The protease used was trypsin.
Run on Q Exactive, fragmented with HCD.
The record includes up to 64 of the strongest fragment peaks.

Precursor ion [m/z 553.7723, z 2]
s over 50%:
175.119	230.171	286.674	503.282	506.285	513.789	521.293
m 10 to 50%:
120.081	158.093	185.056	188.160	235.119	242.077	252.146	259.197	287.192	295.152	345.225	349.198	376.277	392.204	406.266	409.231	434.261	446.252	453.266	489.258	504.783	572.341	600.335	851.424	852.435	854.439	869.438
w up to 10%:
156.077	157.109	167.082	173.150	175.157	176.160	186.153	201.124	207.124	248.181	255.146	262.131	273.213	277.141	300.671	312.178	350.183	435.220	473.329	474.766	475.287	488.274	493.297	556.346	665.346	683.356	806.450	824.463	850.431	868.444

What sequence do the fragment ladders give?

The precursor appears at m/z 553.7723 with charge 2+; its neutral mass is 1105.530 Da.

Stepping through the y ions from the C-terminus, beginning from water plus a proton (19.018):
y1 175.119: +156.101 = R
y2 312.178: +137.059 = H
y3 409.231: +97.053 = P
y4 506.285: +97.054 = P
What remains between the final y ion and the whole peptide (MH+)? 600.25 = residues not identified by this step

Reading the b ions from the N-terminus, with a proton (1.007) as the start:
b1 287.192: +286.185 = G with the terminal +229.16
b2 434.261: +147.069 = F

From b 434.261, y 506.285 and the neutral mass: 167.00 = S(+79.97)

The peptide comes out as [TMT6plex]-GFS[Phospho]PPHR, calculated mass 1105.527 Da.

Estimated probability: 99%
Fragment matches: 120.081 is immonium F | 157.109 is y1-18 | 158.093 is y1-17 | 175.119 is y1 | 207.124 is int(PH-28) | 230.171 is cleaved tag | 235.119 is int(PH) | 259.197 is a1 | 287.192 is b1 | 295.152 is y2-17 | 312.178 is y2 | 392.204 is y3-17 | 406.266 is a2 | 409.231 is y3 | 434.261 is b2 | 488.274 is y4-18 | 489.258 is y4-17 | 503.282 is b3-98 | 504.783 is p-98^2+ | 506.285 is y4 | 600.335 is b4-98